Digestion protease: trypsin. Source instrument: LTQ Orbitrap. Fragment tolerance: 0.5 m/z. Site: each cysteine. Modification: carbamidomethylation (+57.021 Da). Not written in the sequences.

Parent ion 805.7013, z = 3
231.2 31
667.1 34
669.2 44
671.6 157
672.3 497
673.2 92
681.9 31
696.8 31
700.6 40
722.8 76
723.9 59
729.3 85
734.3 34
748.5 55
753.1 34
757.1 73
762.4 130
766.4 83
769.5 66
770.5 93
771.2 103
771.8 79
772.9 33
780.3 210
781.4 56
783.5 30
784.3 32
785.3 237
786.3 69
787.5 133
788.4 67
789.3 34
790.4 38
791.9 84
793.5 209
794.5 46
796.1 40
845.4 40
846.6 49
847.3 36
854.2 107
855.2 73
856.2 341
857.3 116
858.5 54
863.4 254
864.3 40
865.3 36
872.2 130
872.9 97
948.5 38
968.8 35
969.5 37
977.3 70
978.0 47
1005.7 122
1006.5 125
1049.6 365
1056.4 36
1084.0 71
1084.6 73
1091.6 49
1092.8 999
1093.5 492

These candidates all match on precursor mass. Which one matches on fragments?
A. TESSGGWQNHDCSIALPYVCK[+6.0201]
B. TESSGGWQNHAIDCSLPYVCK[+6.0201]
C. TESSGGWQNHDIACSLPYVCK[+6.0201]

Final answer: A, TESSGGWQNHDCSIALPYVCK[+6.0201]. Ion types: b and y; matched: 16 for A, 13 for B and 13 for C.

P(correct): 0.99
Labelled peaks: 672.3 [y5], 785.3 [y6 +L], 969.5 [y8 +IA], 1056.4 [y9 +S], 791.9 [y13^2], 977.3 [y16^2 +GWQ], 1005.7 [y17^2 +G], 1049.6 [y18^2 +S], 1092.8 [y19^2 +S], 729.3 [y19^3], 780.3 [b14^2], 872.2 [b16^2 +AL], 771.2 [b14-H2O^2], 863.4 [b16-H2O^2], 856.2 [y7 or y14^2], 673.2 [y5 isotope], 786.3 [y6 isotope]